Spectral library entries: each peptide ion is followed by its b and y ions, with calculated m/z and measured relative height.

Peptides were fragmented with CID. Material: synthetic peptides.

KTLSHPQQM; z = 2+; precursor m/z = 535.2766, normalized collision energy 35
150.06 1 y1
230.15 1 b2
278.12 8 y2
284.17 1 b5(2+)
332.69 1 b6(2+)
343.23 2 b3
364.16 1 y6(2+)
396.72 3 b7(2+)
406.18 1 y3
430.27 4 b4
460.75 32 b8(2+)
471.23 5 y8(2+)
503.23 100 y4
567.32 51 b5
640.29 6 y5
664.38 2 b6
727.32 6 y6
792.44 17 b7
840.40 7 y7
920.49 2 b8
941.45 15 y8

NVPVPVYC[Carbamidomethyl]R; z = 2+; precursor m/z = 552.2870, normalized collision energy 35
175.12 1 y1
214.12 14 b2
311.17 1 b3
335.15 1 y2
347.67 1 y5(2+)
397.20 1 y6(2+)
410.24 4 b4
445.73 100 y7(2+)
495.27 1 y8(2+)
498.21 1 y3
507.29 1 b5
597.28 1 y4
606.36 1 b6
694.33 12 y5
769.42 1 b7
793.40 1 y6
890.46 64 y7
929.45 1 b8

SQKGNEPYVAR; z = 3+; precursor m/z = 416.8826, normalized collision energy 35
173.12 2 y3(2+)
175.12 4 y1
201.11 2 b4(2+)
216.10 9 b2
246.16 10 y2
254.65 1 y4(2+)
258.13 3 b5(2+)
303.17 100 y5(2+)
322.65 33 b6(2+)
344.19 5 b3
345.22 34 y3
367.70 4 y6(2+)
371.18 23 b7(2+)
401.21 6 b4
452.71 10 b8(2+)
453.23 6 y8(2+)
502.25 20 b9(2+)
508.29 36 y4
515.26 11 b5
517.27 32 y9(2+)
537.76 6 b10(2+)
581.30 5 y10(2+)
605.34 42 y5
644.30 31 b6
734.38 1 y6
741.35 1 b7
848.43 1 y7
904.42 1 b8
905.45 1 y8

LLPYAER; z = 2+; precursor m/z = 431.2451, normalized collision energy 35
175.12 1 y1
227.18 23 b2
304.16 1 y2
318.16 100 y5(2+)
324.23 1 b3
375.20 1 y3
487.29 1 b4
538.26 1 y4
558.33 1 b5
635.31 61 y5
687.37 1 b6
748.40 1 y6

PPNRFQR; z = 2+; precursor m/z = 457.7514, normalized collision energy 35
175.12 38 y1
195.11 3 b2
233.13 3 b4(2+)
303.18 5 y2
306.67 1 b5(2+)
309.16 5 b3
360.70 17 y5(2+)
370.70 7 b6(2+)
409.23 81 y6(2+)
450.25 100 y3
465.26 5 b4
606.35 3 y4
612.33 4 b5
720.39 2 y5
740.38 43 b6
817.44 6 y6

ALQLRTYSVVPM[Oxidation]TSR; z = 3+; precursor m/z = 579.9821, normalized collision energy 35
175.12 1 y1
182.10 1 y3(2+)
185.13 2 b2
262.15 1 y2
304.15 20 y5(2+)
313.19 1 b3
342.21 1 b6(2+)
353.68 9 y6(2+)
363.20 2 y3
403.22 2 y7(2+)
423.75 4 b7(2+)
426.27 1 b4
446.73 2 y8(2+)
467.26 3 b8(2+)
510.23 7 y4
516.80 20 b9(2+)
528.26 2 y9(2+)
566.33 80 b10(2+)
607.29 100 y5
656.84 2 y11(2+)
683.42 1 b6
688.37 1 b12(2+)
706.36 11 y6
713.38 3 y12(2+)
738.90 1 b13(2+)
777.41 21 y13(2+)
782.41 1 b14(2+)
805.42 3 y7
846.48 2 b7
892.46 4 y8
933.52 2 b8
1032.58 14 b9
1131.65 9 b10

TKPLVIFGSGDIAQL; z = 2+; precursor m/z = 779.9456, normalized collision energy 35
230.15 5 b2
260.16 10 y2
327.20 2 b3
331.20 9 y3
400.26 1 b7(2+)
440.29 3 b4
444.28 5 y4
472.28 1 b9(2+)
539.36 39 b5
558.31 3 b11(2+)
559.31 6 y5
614.85 4 b12(2+)
616.33 5 y6
650.37 15 b13(2+)
652.44 64 b6
703.36 6 y7
714.40 100 b14(2+)
729.42 2 y14(2+)
760.38 43 y8
799.51 35 b7
856.53 9 b8
907.45 87 y9
943.56 14 b9
1000.58 9 b10
1020.54 81 y10
1115.61 22 b11
1119.60 13 y11
1228.69 47 b12
1232.69 1 y12
1299.73 83 b13
1329.74 75 y13
1427.79 1 b14